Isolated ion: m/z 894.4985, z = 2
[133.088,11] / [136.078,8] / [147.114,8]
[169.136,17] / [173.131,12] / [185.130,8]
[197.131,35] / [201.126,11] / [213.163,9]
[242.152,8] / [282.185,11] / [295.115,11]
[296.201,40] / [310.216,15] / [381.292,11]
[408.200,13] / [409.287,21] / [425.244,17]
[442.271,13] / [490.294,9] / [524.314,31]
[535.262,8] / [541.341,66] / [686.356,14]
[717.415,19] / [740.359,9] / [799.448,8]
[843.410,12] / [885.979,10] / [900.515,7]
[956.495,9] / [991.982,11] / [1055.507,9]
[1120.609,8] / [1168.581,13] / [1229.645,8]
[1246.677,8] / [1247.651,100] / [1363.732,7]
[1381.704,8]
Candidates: unknown
Measured neutral mass: 1786.982 Da

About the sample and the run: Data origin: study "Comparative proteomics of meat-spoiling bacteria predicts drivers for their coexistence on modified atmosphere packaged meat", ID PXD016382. Sample conditions: material: bacterial cells; medium: meat simulation medium; time: exponential growth phase. Proteins were digested with trypsin. Note that the data were acquired on Q Exactive HF-X with HCD fragmentation.